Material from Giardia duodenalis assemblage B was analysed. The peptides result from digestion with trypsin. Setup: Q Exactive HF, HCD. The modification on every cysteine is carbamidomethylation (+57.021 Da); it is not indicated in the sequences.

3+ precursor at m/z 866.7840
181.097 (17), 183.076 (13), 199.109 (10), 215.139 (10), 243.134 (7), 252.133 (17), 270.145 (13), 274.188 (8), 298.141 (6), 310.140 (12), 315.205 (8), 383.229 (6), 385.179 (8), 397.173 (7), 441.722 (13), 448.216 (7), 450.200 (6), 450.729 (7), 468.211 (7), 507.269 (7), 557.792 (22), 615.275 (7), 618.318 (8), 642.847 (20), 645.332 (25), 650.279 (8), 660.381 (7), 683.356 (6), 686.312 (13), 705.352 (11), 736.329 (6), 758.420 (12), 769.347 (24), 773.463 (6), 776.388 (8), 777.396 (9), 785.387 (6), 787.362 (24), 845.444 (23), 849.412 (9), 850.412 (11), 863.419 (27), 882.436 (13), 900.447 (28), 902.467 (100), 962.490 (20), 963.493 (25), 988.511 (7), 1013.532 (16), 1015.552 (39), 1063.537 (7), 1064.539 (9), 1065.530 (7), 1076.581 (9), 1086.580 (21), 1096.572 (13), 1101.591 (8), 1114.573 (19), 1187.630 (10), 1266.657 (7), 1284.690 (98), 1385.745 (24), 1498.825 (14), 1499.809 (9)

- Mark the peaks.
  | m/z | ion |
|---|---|
| 902.467 | y8 |
| 1284.690 | y12 |
| 1015.552 | y9 |
| 645.332 | y5 |
| 1385.745 | y13 |
| 845.444 | y7 |
| 1086.580 | y10 |
| 642.847 | y12++ |
| 181.097 | int TP-H2O |
| 1498.825 | y14 |
| 183.076 | b2-H2O |
| 270.145 | a3 |
| 758.420 | y6 |
| 310.140 | int PPD |
| 1187.630 | y11 |
| 215.139 | int TI |
| 199.109 | int TP |
| 274.188 | y2 |
| 650.279 | b7-H2O |
| 1266.657 | y12-H2O |
| 468.211 | int PPDSA |
| 397.173 | int PPDS |
| 615.275 | int PPDSAF |
| 298.141 | b3 |
| 383.229 | int PTAL |

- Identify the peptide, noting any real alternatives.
  [+42.0106]-SAPPDSAFATILTPTALGSINQEVR
Posterior probability: 0.99

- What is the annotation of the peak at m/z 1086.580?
  The peak at m/z 1086.580 is the ion y10, which here means the last 10 residues (ALGSINQEVR), charge 1+.